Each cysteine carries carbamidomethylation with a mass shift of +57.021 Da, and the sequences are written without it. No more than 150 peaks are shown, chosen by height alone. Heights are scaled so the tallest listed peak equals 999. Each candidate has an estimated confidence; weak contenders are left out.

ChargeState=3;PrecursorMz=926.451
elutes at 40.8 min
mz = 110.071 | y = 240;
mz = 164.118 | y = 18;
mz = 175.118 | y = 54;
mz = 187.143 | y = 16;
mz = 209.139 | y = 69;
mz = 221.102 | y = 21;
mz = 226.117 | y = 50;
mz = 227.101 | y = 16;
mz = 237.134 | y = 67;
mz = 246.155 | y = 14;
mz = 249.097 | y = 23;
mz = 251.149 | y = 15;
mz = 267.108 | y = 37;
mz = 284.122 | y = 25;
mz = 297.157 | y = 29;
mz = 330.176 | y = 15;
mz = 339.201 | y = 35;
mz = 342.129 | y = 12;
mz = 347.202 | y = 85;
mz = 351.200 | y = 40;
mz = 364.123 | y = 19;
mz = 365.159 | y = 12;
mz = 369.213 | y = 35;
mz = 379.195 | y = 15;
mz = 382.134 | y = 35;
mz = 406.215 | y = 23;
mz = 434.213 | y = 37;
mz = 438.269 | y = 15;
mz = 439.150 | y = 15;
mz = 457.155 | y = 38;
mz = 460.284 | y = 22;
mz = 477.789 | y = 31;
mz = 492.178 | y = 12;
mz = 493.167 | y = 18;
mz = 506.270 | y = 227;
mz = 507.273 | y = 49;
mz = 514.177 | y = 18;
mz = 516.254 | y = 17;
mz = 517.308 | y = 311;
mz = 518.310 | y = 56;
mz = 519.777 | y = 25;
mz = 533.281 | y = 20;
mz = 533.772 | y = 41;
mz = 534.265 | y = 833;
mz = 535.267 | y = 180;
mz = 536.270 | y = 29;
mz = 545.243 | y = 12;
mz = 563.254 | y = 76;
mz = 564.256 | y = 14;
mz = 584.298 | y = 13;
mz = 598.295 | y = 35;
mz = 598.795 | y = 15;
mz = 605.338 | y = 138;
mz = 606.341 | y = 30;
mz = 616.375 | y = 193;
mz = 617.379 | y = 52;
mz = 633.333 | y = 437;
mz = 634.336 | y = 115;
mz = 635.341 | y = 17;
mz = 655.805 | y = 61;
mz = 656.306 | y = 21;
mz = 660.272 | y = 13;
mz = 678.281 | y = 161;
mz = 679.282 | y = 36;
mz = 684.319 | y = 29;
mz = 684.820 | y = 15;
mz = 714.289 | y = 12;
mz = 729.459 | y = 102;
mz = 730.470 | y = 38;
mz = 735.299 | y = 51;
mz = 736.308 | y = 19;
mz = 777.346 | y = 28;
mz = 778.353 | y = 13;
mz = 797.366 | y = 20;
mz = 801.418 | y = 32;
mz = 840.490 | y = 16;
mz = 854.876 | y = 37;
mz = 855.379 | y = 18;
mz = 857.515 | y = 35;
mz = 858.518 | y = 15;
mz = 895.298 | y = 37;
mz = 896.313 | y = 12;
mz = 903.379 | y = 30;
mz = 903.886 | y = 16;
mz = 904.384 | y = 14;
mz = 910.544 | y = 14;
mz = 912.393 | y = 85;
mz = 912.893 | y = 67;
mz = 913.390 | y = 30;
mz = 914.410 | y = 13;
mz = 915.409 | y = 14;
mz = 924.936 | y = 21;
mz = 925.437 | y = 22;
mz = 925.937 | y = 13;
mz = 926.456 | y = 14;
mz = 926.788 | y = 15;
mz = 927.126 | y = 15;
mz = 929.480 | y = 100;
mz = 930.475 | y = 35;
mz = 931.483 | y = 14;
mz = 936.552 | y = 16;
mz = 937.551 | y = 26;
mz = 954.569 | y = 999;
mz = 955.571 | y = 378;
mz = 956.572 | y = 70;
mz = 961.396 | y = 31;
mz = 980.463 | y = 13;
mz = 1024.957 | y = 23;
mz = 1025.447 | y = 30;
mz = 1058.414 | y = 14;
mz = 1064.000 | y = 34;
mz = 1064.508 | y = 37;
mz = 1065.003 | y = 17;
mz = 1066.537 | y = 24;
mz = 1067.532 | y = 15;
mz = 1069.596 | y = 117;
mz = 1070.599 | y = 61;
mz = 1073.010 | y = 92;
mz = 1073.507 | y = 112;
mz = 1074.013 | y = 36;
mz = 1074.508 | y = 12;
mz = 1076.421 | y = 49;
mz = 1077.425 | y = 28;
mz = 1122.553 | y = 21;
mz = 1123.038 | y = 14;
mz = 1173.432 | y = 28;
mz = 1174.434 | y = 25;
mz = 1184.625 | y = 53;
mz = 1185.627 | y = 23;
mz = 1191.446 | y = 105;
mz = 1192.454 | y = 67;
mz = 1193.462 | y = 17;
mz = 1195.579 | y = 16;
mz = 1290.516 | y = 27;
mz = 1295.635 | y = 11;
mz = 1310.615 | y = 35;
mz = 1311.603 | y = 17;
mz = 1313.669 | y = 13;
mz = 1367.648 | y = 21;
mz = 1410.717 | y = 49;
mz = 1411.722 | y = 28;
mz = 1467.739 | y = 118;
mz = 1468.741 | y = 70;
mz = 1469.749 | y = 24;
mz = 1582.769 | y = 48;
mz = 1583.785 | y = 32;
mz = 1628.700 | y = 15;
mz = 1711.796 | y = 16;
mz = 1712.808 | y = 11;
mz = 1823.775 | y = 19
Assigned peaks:
175.118 y1+
246.155 y2+
347.202 y3+
460.284 y4+
517.308 y5+
616.375 y6+
729.459 y7+
857.515 y8+
954.569 y9+
477.789 y9++
1069.596 y10+
1184.625 y11+
1313.669 y12+
1410.717 y13+
1467.739 y14+
1582.769 y15+
1711.796 y16+
1073.010 y20++
1122.553 y21++
284.122 b3+
534.265 b5+
633.333 b6+
801.418 b8+
929.480 b9+
1066.537 b10+
533.772 b10++
1195.579 b11+
598.295 b11++
1310.615 b12+
655.805 b12++
684.319 b13++
797.366 b15++
854.876 b16++
1823.775 b17+
912.393 b17++
330.176 y3-NH3+
840.490 y8-NH3+
936.552 y9-H2O+
937.551 y9-NH3+
584.298 y11-NH3++
1064.000 y20-H2O++
379.195 b4-H2O+
516.254 b5-H2O+
903.379 b17-H2O++
506.270 a5+
605.338 a6+
926.456 precursor+++
209.139 internal-HV-CO
226.117 internal-PQ
227.101 internal-PE
237.134 internal-HV
249.097 internal-HE-H2O
251.149 internal-IH
267.108 internal-HE
297.157 internal-PAQ
339.201 internal-PQL
342.129 internal-PED
364.123 internal-HED-H2O
382.134 internal-HED
434.213 internal-PAQH
438.269 internal-PQLV
457.155 internal-PEDD
563.254 internal-PAQHE
678.281 internal-PAQHED
110.071 immonium H
507.273 a5+ M+1
518.310 y5+ M+1
535.267 b5+ M+1
536.270 b5+ M+2
564.256 internal-PAQHE M+1
598.795 b11++ M+1
606.341 a6+ M+1
617.379 y6+ M+1
634.336 b6+ M+1
635.341 b6+ M+2
656.306 b12++ M+1
679.282 internal-PAQHED M+1
684.820 b13++ M+1
855.379 b16++ M+1
858.518 y8+ M+1
903.886 b17-H2O++ M+1
904.384 b17-H2O++ M+2
912.893 b17++ M+1
913.390 b17++ M+2
926.788 precursor+++ M+1
927.126 precursor+++ M+2
930.475 b9+ M+1
931.483 b9+ M+2
955.571 y9+ M+1
956.572 y9+ M+2
1064.508 y20-H2O++ M+1
1065.003 y20-H2O++ M+2
1067.532 b10+ M+1
1070.599 y10+ M+1
1073.507 y20++ M+1
1074.013 y20++ M+2
1074.508 y20++ M+3
1185.627 y11+ M+1
1411.722 y13+ M+1
1468.741 y14+ M+1
1469.749 y14+ M+2
1583.785 y15+ M+1
1712.808 y16+ M+1
Rank 1: (pyro)-QATIHVPAQHEDGPEDDPQLVGITAR
Confidence: 0.99
Other candidates: none in contention
PTMs: cyclisation to pyroglutamate on the N-terminus | Formula: C119H185N35O42 | Theoretical neutral mass: 2776.3416 Da | Matched intensity: 87% | Bonds covered: 21 of 25 | Protein: Porphobilinogen deaminase (HMBS, P08397) | Location: 296-321 | Protein's organism: Homo sapiens | Precursor neutral mass: 2776.331 Da

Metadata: Species sampled: Homo sapiens. Precursors were fragmented using HCD.